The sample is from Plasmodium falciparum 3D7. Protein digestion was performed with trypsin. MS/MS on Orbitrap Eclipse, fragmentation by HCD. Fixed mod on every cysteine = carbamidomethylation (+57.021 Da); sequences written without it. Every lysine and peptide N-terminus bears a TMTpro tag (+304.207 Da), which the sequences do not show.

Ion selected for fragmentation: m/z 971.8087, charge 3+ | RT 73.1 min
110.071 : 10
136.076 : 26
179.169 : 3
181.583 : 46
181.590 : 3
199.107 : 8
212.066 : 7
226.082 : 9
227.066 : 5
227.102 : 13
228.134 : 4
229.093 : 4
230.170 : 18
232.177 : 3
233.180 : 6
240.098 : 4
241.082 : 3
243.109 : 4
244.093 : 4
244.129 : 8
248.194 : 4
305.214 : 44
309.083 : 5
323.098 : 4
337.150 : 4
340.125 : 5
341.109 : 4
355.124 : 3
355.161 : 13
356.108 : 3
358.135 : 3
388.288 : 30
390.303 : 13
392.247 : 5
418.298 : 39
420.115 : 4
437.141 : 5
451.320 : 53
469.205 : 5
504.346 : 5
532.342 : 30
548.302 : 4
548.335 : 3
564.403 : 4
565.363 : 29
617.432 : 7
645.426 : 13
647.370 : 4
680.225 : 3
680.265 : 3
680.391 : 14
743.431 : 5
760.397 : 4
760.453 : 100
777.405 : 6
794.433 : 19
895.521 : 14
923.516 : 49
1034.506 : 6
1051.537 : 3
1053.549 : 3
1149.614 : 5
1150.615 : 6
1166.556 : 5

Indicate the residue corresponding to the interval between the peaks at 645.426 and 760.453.
The gap comes to 115.027. The residue that fits is aspartate (D), residue mass 115.027.

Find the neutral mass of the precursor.
2912.404 Da. Working: subtract the proton mass 1.00728 from the m/z, then multiply by 3.

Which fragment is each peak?
mz,ion
136.076,imm Y
199.107,int(PE-CO)
227.102,int(PE)
228.134,int(NL)
229.093,int(NN)
243.109,int(QN)
244.093,int(QD)
305.214,cleaved tag
337.150,int(PEQ-H2O)
355.161,int(PEQ)
358.135,int(NQD)
390.303,a1
418.298,b1
451.320,y1
469.205,int(PEQN)
504.346,a2
532.342,b2
548.335,y2-NH3
565.363,y2
617.432,a3
645.426,b3
680.391,y3
743.431,b4-NH3
760.453,b4
777.405,y4-NH3
794.433,y4
895.521,a5
923.516,b5
1034.506,y6-NH3
1051.537,y6
1149.614,b7
1150.615,b7+i
1166.556,y7

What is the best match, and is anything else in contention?
#1 INLDYPEQNNNQDQENDNK: 99%

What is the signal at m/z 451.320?
Ion y1 is the peak at m/z 451.320: the last residue (K), charge 1+.

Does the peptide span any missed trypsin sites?
It has none.

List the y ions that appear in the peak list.
y1, y2, y3, y4, y6 and y7.